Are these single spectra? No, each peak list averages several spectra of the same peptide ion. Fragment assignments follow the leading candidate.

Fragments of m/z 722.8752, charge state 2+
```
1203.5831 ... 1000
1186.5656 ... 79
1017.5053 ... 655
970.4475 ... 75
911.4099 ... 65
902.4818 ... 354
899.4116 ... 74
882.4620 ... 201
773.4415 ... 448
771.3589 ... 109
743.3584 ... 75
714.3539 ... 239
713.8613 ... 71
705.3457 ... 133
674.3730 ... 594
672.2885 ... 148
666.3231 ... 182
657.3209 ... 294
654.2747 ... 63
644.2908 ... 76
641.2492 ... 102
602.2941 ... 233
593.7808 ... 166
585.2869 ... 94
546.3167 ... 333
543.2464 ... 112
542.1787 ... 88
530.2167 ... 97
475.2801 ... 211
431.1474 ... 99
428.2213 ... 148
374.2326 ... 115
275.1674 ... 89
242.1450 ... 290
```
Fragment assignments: 242.1450 b2; 275.1674 y2; 374.2326 y3; 428.2213 b3; 431.1474 int WDE; 475.2801 y4; 530.2167 int WDEV; 543.2464 b4; 546.3167 y5; 593.7808 y10-NH3^2; 602.2941 y10^2; 644.2908 a5; 654.2747 b5-H2O; 657.3209 y11-H2O^2; 666.3231 y11^2; 672.2885 b5; 674.3730 y6; 713.8613 precursor-H2O^2; 714.3539 precursor-NH3^2; 743.3584 a6; 771.3589 b6; 773.4415 y7; 899.4116 b7; 902.4818 y8; 970.4475 b8; 1017.5053 y9; 1186.5656 y10-NH3; 1203.5831 y10
Interpretation: LQWDEVQATVQK
Confidence: almost certain, 99%
Mods: none
Formula: C64H101N17O21

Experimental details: Origin (species): Zea mays. Fragmented by CID.